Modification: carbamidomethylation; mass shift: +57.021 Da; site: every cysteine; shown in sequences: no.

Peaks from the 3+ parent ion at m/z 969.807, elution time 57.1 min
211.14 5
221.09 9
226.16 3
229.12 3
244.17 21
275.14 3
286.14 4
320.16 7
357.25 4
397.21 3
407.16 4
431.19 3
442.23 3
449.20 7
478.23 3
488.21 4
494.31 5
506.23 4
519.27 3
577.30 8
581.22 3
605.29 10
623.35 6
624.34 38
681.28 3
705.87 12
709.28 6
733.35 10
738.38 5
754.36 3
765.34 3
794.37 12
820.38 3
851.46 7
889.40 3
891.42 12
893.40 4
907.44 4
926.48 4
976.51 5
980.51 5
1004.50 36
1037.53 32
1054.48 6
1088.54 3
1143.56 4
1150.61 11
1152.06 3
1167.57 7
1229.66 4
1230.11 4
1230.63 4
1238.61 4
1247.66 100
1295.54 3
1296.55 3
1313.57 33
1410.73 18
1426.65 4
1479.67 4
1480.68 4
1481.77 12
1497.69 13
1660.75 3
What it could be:
1. YGVEGVQSSFGSDIAYPIGELDEHLPK [99%]
Source protein: Xaa-Pro aminopeptidase (pepP, P74468); Protein positions: 93-119
Peak assignments: 211.14 PI internal, 221.09 b2, 226.16 y2-H2O, 229.12 VE internal, 244.17 y2, 286.14 GVE internal, 320.16 b3, 357.25 y3, 397.21 PIGE internal, 407.16 FGSD internal, 431.19 b4-H2O, 449.20 b4, 478.23 a5, 488.21 b5-H2O, 494.31 y4, 506.23 b5, 519.27 y9 2+, 577.30 a6, 605.29 b6, 623.35 y5, 624.34 y11 2+, 705.87 y12 2+, 733.35 b7, 738.38 y6, 820.38 b8, 851.46 y7, 889.40 b9-H2O, 980.51 y8, 1037.53 y9, 1054.48 b10, 1143.56 y21-NH3 2+, 1150.61 y10, 1152.06 y21 2+, 1229.66 y11-H2O, 1230.11 y23 2+, 1230.63 y11-NH3, 1247.66 y11, 1296.55 b13-NH3, 1313.57 b13, 1410.73 y12, 1426.65 b14, 1479.67 b15-H2O, 1480.68 b15-H2O isotope, 1481.77 y13, 1497.69 b15, 1660.75 b16

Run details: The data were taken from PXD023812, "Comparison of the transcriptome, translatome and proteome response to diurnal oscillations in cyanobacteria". Source organism: Synechocystis sp. PCC 6803 substr. GT-I. Sample conditions: strain: PCC 6803 substrain GT-I; material: cells; medium: BG-11; setting: turbidostat photobioreactor, artificial day-night light regime, 7% CO2. Digestion enzyme: trypsin. Acquisition: HCD on Q Exactive HF.